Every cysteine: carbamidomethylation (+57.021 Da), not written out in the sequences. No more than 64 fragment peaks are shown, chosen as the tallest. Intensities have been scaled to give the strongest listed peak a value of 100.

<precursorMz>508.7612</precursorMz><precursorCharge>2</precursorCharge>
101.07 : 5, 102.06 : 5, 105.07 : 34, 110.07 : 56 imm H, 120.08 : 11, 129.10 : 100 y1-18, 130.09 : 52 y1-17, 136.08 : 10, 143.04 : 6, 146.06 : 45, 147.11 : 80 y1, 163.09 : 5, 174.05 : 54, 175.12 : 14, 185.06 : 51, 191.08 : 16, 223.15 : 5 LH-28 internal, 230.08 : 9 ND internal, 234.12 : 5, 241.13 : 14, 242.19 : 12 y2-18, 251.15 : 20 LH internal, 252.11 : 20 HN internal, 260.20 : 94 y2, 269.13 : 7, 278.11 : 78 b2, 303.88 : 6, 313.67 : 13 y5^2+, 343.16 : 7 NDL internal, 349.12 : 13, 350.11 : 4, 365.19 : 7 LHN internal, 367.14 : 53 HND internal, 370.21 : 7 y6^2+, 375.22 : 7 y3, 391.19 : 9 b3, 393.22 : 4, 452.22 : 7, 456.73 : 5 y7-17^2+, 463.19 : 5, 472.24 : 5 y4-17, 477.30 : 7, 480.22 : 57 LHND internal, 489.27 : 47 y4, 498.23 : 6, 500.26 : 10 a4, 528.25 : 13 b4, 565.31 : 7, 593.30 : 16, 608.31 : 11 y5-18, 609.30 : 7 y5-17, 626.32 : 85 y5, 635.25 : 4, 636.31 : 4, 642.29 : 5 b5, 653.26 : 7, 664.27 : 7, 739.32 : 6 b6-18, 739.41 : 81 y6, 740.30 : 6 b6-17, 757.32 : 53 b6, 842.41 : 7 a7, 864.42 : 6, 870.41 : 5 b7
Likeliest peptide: SW[+3.9949]LHNDLK
Probability: 0.90
Also possible: -
Modifications: oxidation to kynurenine on W2; Elemental formula: C45H69N13O14; Monoisotopic mass: 1015.5087 Da; Precursor error: -0.8 ppm; Matched intensity: 73%; Bond coverage: 6 of 7; From protein: NADH-ubiquinone oxidoreductase 75 kDa subunit, mitochondrial (NDUFS1, P28331); Residues: 421-428; Protein's organism: Homo sapiens; Residues the ladder does not order: S1-W2

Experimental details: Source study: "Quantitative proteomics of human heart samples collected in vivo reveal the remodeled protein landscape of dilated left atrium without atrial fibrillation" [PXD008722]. Biological source: Homo sapiens. Sample conditions: material: right atrium biopsy; clinical group: mitral valve regurgitation; fraction: 12. Digestion was done with trypsin. Which instrument and fragmentation? Q Exactive and HCD.